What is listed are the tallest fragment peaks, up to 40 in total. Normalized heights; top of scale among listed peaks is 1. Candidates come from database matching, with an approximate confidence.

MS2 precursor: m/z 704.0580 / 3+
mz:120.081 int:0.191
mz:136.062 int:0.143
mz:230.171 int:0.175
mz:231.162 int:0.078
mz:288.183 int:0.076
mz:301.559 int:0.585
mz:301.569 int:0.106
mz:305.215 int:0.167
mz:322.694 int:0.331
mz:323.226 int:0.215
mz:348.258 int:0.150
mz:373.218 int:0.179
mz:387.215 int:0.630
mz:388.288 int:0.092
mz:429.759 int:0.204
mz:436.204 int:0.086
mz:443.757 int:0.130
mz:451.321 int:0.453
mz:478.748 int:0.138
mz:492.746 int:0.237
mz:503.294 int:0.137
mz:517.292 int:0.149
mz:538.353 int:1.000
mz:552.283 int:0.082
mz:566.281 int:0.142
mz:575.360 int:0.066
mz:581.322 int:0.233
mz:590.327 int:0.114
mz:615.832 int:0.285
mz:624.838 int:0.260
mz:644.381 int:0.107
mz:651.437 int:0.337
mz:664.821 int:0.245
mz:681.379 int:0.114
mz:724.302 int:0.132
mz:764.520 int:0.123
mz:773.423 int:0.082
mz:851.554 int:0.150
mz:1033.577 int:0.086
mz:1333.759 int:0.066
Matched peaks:
451.321: y1+ +K[TMTpro]
538.353: y2+ +S
651.437: y3+ +I
764.520: y4+ +L
851.554: y5+ +S
231.162: b1++ +[TMTpro]-R
575.360: b2+ +N
288.183: b2++
436.204: b4++ +S[Phospho]E
492.746: b5++ +L
566.281: b6++ +F
644.381: b3-H3PO4+
322.694: b3-H3PO4++
773.423: b4-H3PO4+
387.215: b4-H3PO4++
443.757: b5-H3PO4++
1033.577: b6-H3PO4+
517.292: b6-H3PO4++
581.322: b7-H3PO4++
624.838: b8-H3PO4++
664.821: b8-H2O++
681.379: b9-H3PO4++
120.081: imm. F
305.215: whole tag
Possible identities:
#1 [TMTpro]-RNS[Phospho]ELFQSLISK[TMTpro] [99%]
Elemental formula: C78[13C]14H155N20[15N]4O29P; Monoisotopic mass: 2109.1481 Da; Share of listed intensity explained: 66%; Backbone bonds with an ion: 10 of 11; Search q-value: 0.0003; Protein: BTB/POZ domain-containing protein KCTD8 (Kctd8, Q50H33); Residues: 411-422; Organism: Mus musculus; Observed mass: 2109.152 Da; Residues whose order the peaks leave open: S3-E4

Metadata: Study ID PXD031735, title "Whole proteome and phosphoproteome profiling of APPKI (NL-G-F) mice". The sample material stems from Mus musculus. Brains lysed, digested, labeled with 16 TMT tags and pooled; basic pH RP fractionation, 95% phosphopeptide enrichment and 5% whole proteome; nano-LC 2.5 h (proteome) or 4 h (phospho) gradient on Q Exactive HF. Sample conditions: material: brain. Cleaved with trypsin. Fragmentation by HCD; spectra measured on Q Exactive HF.